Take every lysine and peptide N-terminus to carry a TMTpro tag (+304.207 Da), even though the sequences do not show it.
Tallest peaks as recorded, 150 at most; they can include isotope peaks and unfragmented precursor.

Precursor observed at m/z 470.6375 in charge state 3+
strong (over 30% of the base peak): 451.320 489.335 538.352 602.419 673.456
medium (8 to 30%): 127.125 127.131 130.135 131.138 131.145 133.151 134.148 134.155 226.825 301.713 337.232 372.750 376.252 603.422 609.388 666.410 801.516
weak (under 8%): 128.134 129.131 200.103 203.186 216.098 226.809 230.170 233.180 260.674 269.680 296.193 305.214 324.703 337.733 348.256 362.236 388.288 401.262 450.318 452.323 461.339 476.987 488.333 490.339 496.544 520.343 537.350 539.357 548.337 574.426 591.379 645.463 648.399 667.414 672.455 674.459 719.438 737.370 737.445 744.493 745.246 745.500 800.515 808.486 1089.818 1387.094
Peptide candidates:
1) AILAAGASK - 99%
Calculated mass: 1408.8899 Da
Share of listed intensity explained: 85%
Bonds covered: 8 of 8
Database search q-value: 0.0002
From protein: Fibrinogen C-terminal domain-containing protein (Bd2581, Q6MK33)
Position in protein: 290-298
Protein's organism: Bdellovibrio bacteriovorus
Fragment ions:
127.125: reporter ion
127.131: reporter ion
128.134: reporter ion
129.131: reporter ion
130.135: reporter ion
131.138: reporter ion
131.145: reporter ion
133.151: reporter ion
134.148: reporter ion
134.155: reporter ion
200.103: internal AAG
216.098: internal GAS
260.674: y2-18^2
269.680: y2^2
296.193: y3-18^2
305.214: tag ion
324.703: y4-18^2
348.256: a1
376.252: b1
451.320: y1
452.323: y1+i
461.339: a2
489.335: b2
490.339: b2+i
520.343: y2-18
538.352: y2
539.357: y2+i
574.426: a3
591.379: y3-18
602.419: b3
603.422: b3+i
609.388: y3
645.463: a4
648.399: y4-18
666.410: y4
667.414: y4+i
673.456: b4
674.459: b4+i
719.438: y5-18
737.445: y5
744.493: b5
745.500: b5+i
801.516: b6
808.486: y6

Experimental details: Species: Bdellovibrio bacteriovorus HD100. Experimental condition: strain: HD100 and K-12 MG1655; material: cell pellet; genotype: wild type; medium: Ca/HEPES buffer. The peptides come from proteins digested with trypsin. Recorded on Orbitrap Fusion Lumos.